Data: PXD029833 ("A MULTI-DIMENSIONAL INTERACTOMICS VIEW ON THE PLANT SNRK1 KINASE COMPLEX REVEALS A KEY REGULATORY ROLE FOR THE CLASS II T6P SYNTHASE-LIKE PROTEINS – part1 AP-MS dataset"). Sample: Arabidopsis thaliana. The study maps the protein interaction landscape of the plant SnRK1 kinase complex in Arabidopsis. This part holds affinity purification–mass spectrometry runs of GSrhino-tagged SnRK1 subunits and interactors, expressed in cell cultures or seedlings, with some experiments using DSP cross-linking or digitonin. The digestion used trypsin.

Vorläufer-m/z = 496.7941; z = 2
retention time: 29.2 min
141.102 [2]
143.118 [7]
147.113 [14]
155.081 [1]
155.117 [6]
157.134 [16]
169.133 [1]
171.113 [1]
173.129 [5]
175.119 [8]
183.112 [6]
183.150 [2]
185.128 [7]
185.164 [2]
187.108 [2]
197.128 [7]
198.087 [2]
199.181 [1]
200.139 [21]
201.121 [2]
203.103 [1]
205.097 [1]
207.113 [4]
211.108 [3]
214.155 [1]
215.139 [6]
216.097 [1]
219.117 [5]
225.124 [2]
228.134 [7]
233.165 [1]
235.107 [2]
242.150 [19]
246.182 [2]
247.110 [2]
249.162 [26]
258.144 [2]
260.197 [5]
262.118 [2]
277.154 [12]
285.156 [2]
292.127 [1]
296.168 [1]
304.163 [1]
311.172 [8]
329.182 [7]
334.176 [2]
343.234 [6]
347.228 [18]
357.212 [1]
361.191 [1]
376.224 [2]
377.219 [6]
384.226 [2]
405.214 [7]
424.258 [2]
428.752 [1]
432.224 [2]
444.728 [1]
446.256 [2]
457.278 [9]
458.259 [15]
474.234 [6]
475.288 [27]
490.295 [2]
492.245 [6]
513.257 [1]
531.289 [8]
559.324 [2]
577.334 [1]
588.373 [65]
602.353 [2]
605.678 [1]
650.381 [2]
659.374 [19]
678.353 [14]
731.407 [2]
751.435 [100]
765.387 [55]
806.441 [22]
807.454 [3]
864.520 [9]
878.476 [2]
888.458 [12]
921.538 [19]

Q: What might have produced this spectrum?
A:
1) AGLYIQSLK - 99%

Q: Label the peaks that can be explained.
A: GL-CO internal = 143.118; y1 = 147.113; GL internal = 171.113; QS-H2O internal = 198.087; a3 = 214.155; QS internal = 216.097; b3 = 242.150; LY-CO internal = 249.162; y2 = 260.197; LY internal = 277.154; IQS-H2O internal = 311.172; IQS internal = 329.182; GLY internal = 334.176; y3 = 347.228; y6(2+) = 376.224; a4 = 377.219; b4 = 405.214; y4-H2O = 457.278; y4-NH3 = 458.259; y4 = 475.288; YIQS internal = 492.245; y5 = 588.373; y6 = 751.435; y7 = 864.520; y8 = 921.538

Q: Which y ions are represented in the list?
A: y1, y2, y3, y4, y5, y6, y7 and y8.

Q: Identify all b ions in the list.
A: b3 and b4.

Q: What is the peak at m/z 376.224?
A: m/z: 376.224 | Ion: y6(2+) | Description: the last 6 residues (YIQSLK), charge 2+

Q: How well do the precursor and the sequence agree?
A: Using the theoretical m/z of 496.7924, one obtains an error of +3.4 ppm.